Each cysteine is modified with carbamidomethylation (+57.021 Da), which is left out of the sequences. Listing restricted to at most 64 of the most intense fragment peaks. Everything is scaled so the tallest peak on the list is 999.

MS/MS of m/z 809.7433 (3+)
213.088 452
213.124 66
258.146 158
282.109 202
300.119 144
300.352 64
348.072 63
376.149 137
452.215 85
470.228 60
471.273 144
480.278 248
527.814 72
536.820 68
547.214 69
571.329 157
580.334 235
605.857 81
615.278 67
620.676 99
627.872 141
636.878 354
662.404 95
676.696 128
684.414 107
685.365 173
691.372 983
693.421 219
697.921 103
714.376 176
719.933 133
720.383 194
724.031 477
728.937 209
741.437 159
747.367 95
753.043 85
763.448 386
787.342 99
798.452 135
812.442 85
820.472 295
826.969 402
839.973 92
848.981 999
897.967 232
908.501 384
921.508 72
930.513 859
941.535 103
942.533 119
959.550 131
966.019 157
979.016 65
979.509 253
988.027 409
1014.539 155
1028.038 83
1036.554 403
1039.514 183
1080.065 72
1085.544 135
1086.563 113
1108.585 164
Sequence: LGSPDYGNS[Phospho]ALLSLPGYR[Label:13C(6)]PTTR[Label:13C(6)]
Chance of being right: 75%
Could also be: LGSPDYGNSALLS[Phospho]LPGYR[Label:13C(6)]PTTR[Label:13C(6)] (20%)
The peaks do not settle the modification site.
Protein's organism: Homo sapiens
Annotated peaks under the best match:
y8	959.550
y9^2	536.820
y10^2	580.334
y11^2	636.878
y12^2	693.421
y13^2	728.937
y14^2	812.442
y16^2	897.967
y17^2	979.509
y19^2	1085.544
y19^3	724.031
y20^3	753.043
b3	258.146
b5	470.228
y8-H2O	941.535
y8-NH3	942.533
y8-H2O^2	471.273
y9-H2O^2	527.814
y10-H2O^2	571.329
y11-H2O^2	627.872
y12-H2O^2	684.414
y13-H2O^2	719.933
y14-H3PO4^2	763.448
y15-H3PO4^2	820.472
y16-H3PO4^2	848.981
y17-H3PO4^2	930.513
y18-H3PO4^2	988.027
y19-H3PO4^2	1036.554
y20-H3PO4^2	1080.065
y21-H3PO4^2	1108.585
b5-H2O	452.215
b6-H2O	615.278
internal PD	213.088
internal SPD-H2O	282.109
internal SPD	300.119
internal PDY	376.149
internal PDYGN	547.214

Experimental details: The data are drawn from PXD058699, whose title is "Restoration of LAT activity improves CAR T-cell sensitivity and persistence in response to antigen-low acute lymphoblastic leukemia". The sample originates from Homo sapiens. Conditions of this sample: strain: Jurkat (CD22BBz CAR clone) co-incubated with NALM6; material: cells; time: 15 min co-incubation; extract: phosphopeptides (TiO2 and Fe-NTA enrichment); fraction: high pH fraction 6. Digestion enzyme: trypsin. Instrument: Q Exactive HF-X; fragmentation: HCD.